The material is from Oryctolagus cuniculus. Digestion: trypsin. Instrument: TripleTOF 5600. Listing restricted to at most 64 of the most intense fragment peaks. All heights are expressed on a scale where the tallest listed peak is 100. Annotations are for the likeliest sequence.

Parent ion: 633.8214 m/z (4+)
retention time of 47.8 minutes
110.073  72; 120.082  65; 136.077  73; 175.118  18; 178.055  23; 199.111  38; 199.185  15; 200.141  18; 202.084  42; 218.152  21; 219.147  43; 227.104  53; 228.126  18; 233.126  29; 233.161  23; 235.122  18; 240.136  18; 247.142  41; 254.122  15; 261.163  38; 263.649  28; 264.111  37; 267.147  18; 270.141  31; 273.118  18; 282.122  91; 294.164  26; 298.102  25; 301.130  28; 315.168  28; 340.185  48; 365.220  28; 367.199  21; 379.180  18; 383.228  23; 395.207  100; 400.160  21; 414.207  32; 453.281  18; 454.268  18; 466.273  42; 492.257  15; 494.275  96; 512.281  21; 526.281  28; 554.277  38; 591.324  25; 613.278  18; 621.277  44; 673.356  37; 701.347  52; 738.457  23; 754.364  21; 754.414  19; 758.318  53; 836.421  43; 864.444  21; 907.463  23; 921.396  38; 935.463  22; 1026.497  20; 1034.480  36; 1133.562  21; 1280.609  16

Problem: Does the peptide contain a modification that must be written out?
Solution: Yes, it bears carbamidomethylation on C18.

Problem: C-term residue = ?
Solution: It is lysine (K).

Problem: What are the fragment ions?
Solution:
- 218.15: y2
- 621.28: y5
- 758.32: y6
- 921.40: y7
- 1034.48: y8
- 1133.56: y9
- 1280.61: y10
- 282.12: b3
- 395.21: b4
- 494.28: b5
- 591.32: b6
- 1026.50: b10
- 200.14: y2-H2O
- 315.17: y3-NH3
- 264.11: b3-H2O
- 254.12: a3
- 202.08: int SN
- 261.16: int IF
- 298.10: int HC(+57.02)
- 301.13: int YH
- 110.07: imm H
- 120.08: imm F
- 136.08: imm Y

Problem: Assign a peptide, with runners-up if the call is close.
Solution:
* SGHIVPYASNLIFVLYHC(+57.02)ENAK, probability 0.99

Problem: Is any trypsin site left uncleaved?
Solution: None present.

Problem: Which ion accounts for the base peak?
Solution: For m/z 395.207, the assignment is b4: the first 4 residues (SGHI), charge 1+.